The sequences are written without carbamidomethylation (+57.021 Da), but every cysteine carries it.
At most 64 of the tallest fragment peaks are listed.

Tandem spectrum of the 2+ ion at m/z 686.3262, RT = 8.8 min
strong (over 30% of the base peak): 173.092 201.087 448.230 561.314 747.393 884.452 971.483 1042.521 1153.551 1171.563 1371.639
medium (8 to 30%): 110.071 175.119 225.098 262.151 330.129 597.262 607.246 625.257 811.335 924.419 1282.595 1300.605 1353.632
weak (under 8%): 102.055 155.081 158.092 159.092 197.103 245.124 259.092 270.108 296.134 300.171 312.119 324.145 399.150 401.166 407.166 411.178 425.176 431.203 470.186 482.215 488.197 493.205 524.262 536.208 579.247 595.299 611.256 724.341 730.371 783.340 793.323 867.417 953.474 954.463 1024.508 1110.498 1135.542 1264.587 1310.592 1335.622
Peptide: AEEASHWLWSR (0.99)
Mods: none | Formula: C62H86N18O18 | Calculated monoisotopic mass: 1370.6367 Da | Precursor error: +0.8 ppm | Intensity explained: 94% | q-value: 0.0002 | Stretches of unproven order: none
Ion assignments: 747.393 y5, 1371.639 parent, 884.452 y6, 971.483 y7, 1171.563 y9, 1042.521 y8, 561.314 y4, 201.087 b2, 448.230 y3, 173.092 a2, 1153.551 y9-H2O, 330.129 b3, 262.151 y2, 1300.605 y10, 110.071 imm(H), 175.119 y1, 811.335 b7, 625.257 b6, 597.262 a6, 1282.595 y10-H2O, 924.419 b8, 607.246 b6-H2O, 225.098 internal-SH, 953.474 y7-H2O, 783.340 a7, 102.055 imm(E), 401.166 b4, 411.178 internal-SHW, 431.203 y3-NH3, 324.145 internal-HW, 312.119 b3-H2O, 1024.508 y8-H2O, 259.092 internal-EE, 245.124 y2-NH3, 296.134 internal-ASH, 159.092 imm(W), 730.371 y5-NH3, 425.176 internal-EASH, 954.463 y7-NH3, 867.417 y6-NH3, 197.103 internal-SH-CO, 1110.498 b9, 524.262 internal-SHWL, 488.197 b5, 470.186 b5-H2O, 793.323 b7-H2O, 158.092 y1-NH3, 482.215 internal-ASHW, 300.171 internal-WL

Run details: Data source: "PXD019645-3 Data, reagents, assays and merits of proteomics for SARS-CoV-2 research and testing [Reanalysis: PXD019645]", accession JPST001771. Experimental condition: material: cells. Digestion enzyme: trypsin. Spectra were acquired on Orbitrap Fusion Lumos.